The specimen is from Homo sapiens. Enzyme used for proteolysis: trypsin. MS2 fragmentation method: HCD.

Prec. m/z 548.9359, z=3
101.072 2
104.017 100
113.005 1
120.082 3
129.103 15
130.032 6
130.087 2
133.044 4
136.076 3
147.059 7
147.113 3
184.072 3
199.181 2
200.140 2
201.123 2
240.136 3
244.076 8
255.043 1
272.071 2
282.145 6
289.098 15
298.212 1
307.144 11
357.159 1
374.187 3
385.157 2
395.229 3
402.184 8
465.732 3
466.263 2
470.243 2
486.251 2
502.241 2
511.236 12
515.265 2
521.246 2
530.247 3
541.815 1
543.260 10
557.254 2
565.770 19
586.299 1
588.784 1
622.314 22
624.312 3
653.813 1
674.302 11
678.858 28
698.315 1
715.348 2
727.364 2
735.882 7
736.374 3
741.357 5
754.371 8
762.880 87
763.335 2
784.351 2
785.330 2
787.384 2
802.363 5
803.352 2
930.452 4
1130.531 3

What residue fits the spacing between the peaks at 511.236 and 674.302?
Gap 163.066: tyrosine (Y), residue mass 163.063.

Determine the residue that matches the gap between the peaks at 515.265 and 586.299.
The observed gap, 71.034, agrees with the residue mass of alanine (A), 71.037.

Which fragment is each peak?
147.113 (y1 +K) | 307.144 (y2 +C(cam)) | 511.236 (y4 +GF) | 674.302 (y5 +Y) | 802.363 (y6 +Q) | 930.452 (y7 +K) | 465.732 (y7++) | 530.247 (y8++ +E) | 1130.531 (y9 +A) | 565.770 (y9++) | 622.314 (y10++ +L) | 678.858 (y11++ +L) | 735.882 (y12++ +N) | 289.098 (b2 +C(pam)N) | 402.184 (b3 +L) | 515.265 (b4 +L) | 586.299 (b5 +A) | 715.348 (b6 +E) | 486.251 (b8++ +KQ) | 129.103 (y1-H2O) | 130.087 (y1-NH3) | 785.330 (y6-NH3) | 521.246 (y8-H2O++) | 557.254 (y9-NH3++) | 727.364 (y12-NH3++) | 272.071 (b2-NH3) | 385.157 (b3-NH3) | 698.315 (b6-NH3) | 147.059 (a1) | 374.187 (a3) | 543.260 (precursor-NH3+++) | 298.212 (int(LLA)) | 101.072 (immonium Q) | 120.082 (immonium F) | 133.044 (immonium C(cam)) | 136.076 (immonium Y)

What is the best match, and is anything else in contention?
C(pam)NLLAEKQYGFC(cam)K
Match probability: 90%

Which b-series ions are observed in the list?
b2, b3, b4, b5, b6 and b8.

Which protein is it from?
Alpha-2-HS-glycoprotein (AHSG, P02765), residues 219 to 231 (other genes whose proteins hold it: 1).